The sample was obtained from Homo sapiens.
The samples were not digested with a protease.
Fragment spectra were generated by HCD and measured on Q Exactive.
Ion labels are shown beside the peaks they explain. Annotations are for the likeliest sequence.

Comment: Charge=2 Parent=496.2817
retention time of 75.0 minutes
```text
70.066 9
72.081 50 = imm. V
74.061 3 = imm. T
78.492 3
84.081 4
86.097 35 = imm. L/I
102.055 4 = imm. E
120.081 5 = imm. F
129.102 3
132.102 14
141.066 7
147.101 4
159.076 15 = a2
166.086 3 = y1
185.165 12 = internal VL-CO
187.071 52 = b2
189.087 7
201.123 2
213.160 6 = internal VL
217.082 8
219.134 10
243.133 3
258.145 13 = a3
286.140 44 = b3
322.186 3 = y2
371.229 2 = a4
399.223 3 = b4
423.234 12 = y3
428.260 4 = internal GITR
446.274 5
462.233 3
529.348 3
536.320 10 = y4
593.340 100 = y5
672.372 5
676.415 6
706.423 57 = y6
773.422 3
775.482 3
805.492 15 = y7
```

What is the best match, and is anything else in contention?
GEVLGITRF - 99%

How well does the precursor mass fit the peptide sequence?
Calculated m/z 496.2822 implies an error of -1.0 ppm.

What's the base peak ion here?
At m/z 593.340: y5, corresponding to the last 5 residues (GITRF), charge 1+.